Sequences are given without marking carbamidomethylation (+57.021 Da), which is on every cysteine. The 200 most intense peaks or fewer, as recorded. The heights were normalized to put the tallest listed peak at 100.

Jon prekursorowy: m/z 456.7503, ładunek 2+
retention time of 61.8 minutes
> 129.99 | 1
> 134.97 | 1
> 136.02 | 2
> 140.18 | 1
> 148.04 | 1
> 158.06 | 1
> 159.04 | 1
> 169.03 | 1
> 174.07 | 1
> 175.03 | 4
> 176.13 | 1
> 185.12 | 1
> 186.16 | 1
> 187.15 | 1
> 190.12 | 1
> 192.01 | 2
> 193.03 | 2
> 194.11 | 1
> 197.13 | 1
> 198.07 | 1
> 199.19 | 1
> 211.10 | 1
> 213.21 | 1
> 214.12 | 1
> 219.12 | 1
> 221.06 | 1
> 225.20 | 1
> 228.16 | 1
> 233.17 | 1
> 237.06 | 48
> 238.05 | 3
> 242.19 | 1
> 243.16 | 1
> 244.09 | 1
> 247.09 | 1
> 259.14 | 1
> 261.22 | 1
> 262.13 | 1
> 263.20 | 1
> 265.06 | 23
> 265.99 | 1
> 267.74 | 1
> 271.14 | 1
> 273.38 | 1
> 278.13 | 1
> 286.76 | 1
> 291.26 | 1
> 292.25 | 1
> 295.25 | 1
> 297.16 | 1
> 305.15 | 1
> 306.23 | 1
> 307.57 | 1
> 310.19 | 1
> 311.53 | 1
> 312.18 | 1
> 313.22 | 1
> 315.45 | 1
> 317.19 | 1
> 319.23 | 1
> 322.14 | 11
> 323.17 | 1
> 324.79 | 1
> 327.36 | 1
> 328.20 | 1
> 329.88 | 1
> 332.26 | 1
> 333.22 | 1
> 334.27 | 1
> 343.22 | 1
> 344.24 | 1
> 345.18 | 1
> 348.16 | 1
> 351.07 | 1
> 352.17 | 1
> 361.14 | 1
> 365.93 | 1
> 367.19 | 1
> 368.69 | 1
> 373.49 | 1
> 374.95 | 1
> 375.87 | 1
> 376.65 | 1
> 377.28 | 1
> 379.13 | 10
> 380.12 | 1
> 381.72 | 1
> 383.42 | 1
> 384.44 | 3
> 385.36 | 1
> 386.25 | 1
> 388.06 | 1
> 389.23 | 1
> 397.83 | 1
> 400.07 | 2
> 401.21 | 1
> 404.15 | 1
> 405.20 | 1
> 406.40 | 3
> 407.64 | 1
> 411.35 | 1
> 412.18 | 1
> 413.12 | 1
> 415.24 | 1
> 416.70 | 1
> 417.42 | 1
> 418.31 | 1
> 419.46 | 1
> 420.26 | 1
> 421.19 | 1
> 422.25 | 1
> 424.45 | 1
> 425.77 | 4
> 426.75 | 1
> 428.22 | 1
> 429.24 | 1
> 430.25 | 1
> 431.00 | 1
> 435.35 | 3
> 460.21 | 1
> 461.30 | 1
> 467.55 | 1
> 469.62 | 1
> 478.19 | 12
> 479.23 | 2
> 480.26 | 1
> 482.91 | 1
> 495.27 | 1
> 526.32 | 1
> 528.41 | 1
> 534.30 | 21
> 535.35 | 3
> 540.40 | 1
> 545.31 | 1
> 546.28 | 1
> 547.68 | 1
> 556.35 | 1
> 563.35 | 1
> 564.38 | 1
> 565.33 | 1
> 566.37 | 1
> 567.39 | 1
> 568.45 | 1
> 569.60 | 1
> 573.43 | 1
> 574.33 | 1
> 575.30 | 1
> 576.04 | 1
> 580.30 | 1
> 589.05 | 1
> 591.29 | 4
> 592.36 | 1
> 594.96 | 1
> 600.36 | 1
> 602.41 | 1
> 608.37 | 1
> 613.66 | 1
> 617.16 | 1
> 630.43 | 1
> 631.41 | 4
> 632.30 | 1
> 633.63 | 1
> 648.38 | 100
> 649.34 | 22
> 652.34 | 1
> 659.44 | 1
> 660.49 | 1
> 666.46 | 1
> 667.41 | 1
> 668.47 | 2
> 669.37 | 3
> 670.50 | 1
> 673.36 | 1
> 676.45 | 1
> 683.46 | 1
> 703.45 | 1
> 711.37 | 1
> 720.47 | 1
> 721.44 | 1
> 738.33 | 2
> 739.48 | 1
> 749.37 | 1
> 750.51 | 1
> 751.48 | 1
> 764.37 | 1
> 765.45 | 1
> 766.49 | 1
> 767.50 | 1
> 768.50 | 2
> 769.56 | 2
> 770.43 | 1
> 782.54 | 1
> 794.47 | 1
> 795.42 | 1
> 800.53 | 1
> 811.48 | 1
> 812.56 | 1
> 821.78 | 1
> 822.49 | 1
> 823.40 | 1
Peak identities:
175.03,y1
322.14,y2
435.35,y3
534.30,y4
648.38,y5
406.40,y6++
265.06,b2
379.13,b3
478.19,b4
591.29,b5
631.41,y5-NH3
237.06,a2
380.12,b3 M+1
479.23,b4 M+1
535.35,y4 M+1
592.36,b5 M+1
632.30,y5-NH3 M+1
649.34,y5 M+1
Call: TYNVIFR, near certain, 99%
Modifications: none; Elemental formula: C43H65N11O11; Explained intensity: 73%; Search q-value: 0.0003; Taxon: Mesomycoplasma hyopneumoniae; Order not shown by the fragments: none

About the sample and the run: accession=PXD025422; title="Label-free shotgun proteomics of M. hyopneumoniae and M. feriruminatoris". The study covers Mesomycoplasma hyopneumoniae 232 and Mycoplasma feriruminatoris. Sample conditions: strain: 232; material: cells; medium: Hayflick medium without glucose with 0.5% sodium pyruvate; time: 48 h growth. Protease for the digest: trypsin. Instrument = LTQ Orbitrap Velos; fragmentation = CID. Expect fragment mass errors of up to 0.5 m/z.